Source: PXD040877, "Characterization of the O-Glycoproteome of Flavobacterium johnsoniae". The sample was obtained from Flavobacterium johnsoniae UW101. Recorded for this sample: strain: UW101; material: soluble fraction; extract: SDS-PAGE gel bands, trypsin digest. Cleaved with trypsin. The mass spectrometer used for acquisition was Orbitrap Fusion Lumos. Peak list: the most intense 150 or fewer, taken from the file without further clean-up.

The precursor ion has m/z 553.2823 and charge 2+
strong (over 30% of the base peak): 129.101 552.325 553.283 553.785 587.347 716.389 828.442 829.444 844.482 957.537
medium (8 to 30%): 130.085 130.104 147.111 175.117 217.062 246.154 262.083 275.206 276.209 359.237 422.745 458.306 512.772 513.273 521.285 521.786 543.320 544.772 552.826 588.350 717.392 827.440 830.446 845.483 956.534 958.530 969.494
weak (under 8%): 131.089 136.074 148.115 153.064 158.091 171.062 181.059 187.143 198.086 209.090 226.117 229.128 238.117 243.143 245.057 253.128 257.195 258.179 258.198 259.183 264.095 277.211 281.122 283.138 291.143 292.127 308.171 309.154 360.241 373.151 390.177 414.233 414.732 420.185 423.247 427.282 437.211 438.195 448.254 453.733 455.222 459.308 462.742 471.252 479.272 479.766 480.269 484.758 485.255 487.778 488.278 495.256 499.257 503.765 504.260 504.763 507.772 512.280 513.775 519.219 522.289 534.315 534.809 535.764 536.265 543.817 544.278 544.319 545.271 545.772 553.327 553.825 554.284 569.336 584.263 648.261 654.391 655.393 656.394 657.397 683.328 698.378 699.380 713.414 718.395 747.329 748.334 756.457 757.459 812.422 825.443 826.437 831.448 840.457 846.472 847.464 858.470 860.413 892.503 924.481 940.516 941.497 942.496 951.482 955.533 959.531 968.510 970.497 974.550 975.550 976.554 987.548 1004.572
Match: M[Oxidation]NKEEVIAR
Certainty: 99%
Formula: C45H80N14O16S; Calculated monoisotopic mass: 1104.5597 Da; Precursor error: -8.8 ppm; Intensity explained: 43%; Bonds covered: 8 of 8; Taxon: Flavobacterium johnsoniae; Precursor neutral mass: 1104.550 Da; Residues the ladder does not order: none
Peak assignments: 716.389 y6, 553.283 prec^2, 553.785 prec^2+i, 587.347 y5, 844.482 y7, 521.285 prec-CH4SO^2, 717.392 y6+i, 458.306 y4, 845.483 y7+i, 544.772 prec-NH3^2, 359.237 y3, 521.786 prec-CH4SO^2+i, 422.745 y7^2, 175.117 y1, 262.083 b2, 588.350 y5+i, 246.154 y2, 545.271 prec-NH3^2+i, 698.378 y6-H2O, 554.284 prec^2+2i, 479.766 y8^2, 423.247 y7^2+i, 373.151 b3-NH3, 455.222 b4-CH4SO, 198.086 b2-CH4SO, 941.497 y8-NH3, 544.278 prec-H2O^2, 522.289 prec-CH4SO^2+2i, 519.219 b4, 459.308 y4+i, 245.057 b2-NH3, 480.269 y8^2+i, 229.128 y2-NH3, 648.261 b5, 414.233 y7-NH3^2, 718.395 y6+2i, 747.329 b6, 471.252 y8-NH3^2, 390.177 b3, 360.241 y3+i, 158.091 y1-NH3, 545.772 prec-NH3^2+2i, 569.336 y5-H2O, 940.516 y8-H2O, 942.496 y8-NH3+i, 414.732 y7-NH3^2+i, 584.263 b5-CH4SO, 860.413 b7, 683.328 b6-CH4SO, 699.380 y6-H2O+i, 748.334 b6+i